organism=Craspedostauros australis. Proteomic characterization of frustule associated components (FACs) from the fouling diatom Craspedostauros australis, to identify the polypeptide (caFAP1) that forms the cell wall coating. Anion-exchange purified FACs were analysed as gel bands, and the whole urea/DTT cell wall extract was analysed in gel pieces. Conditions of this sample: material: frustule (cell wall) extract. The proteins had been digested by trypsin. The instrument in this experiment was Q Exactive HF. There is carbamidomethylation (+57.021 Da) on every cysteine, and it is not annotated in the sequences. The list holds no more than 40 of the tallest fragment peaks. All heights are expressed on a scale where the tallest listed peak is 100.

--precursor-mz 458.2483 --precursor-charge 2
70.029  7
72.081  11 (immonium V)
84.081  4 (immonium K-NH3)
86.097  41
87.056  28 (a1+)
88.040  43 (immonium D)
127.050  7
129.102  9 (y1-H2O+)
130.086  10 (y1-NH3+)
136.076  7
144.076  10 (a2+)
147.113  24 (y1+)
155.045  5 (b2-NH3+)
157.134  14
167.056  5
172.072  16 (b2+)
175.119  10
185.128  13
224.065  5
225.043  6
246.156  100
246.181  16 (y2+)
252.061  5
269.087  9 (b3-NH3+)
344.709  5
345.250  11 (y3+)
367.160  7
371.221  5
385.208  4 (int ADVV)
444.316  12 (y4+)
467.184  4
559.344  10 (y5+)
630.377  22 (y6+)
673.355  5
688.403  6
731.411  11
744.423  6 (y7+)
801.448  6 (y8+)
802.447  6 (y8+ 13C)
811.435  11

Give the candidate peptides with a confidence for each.
NGNADVVVK (high)

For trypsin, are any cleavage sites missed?
None.

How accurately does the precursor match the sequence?
Error -0.1 ppm vs. calculated m/z 458.2483.

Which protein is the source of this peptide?
Circumsporozoite protein (CAUS1442_LOCUS12176, A0A7R9WYY4), residues 10 to 18.

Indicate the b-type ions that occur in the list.
b2.